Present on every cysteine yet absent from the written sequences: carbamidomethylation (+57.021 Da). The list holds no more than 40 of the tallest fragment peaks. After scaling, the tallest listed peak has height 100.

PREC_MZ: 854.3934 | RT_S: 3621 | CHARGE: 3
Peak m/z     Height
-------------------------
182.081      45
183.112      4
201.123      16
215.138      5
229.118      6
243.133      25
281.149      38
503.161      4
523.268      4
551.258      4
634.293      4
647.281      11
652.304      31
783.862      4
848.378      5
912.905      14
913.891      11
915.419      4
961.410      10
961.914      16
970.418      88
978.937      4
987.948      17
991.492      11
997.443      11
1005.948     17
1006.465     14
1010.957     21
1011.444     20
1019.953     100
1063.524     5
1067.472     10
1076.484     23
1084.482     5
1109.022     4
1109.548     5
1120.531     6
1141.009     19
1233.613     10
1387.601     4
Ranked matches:
#1 IADNHTPK[GG]ELGM[Oxidation]EEEDVIEVY | confident
Modified residues: a diglycine remnant of ubiquitin on K8 and oxidation on M12
Theoretical neutral mass: 2560.1639 Da
Precursor error: -2.2 ppm
Matched intensity: 87%
From protein: Small ubiquitin-related modifier 1 (Sumo1, P63166)
Location: 71-91
Precursor neutral mass: 2560.158 Da
Residues whose order the peaks leave open: I1-H5, P7-K8, G11-E13
Labelled peaks:
ion	m/z
y1	182.081
int(EV-CO)	201.123
int(EL-CO)	215.138
int(EV)	229.118
int(EL)	243.133
y2	281.149
int(EEED)	503.161
y4	523.268
b5	551.258
b6-H2O	634.293
b6	652.304
b13^2+	783.862
b14^2+	848.378
b15^2+	912.905
b16-H2O^2+	961.410
b16-NH3^2+	961.914
b16^2+	970.418
b8	991.492
y16-NH3^2+	997.443
y16^2+	1005.948
b17-H2O^2+	1010.957
b17-NH3^2+	1011.444
b17^2+	1019.953
b18-H2O^2+	1067.472
b18^2+	1076.484
b9	1120.531
b19^2+	1141.009
b10	1233.613

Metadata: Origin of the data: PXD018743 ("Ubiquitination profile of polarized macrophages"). The sample was sourced from Mus musculus. Experimental condition: material: macrophages; treatment: interleukin-4; extract: K-ε-GG ubiquitin remnant peptide enrichment. The proteins underwent trypsin digestion. Fragmentation: HCD; instrument: Q Exactive.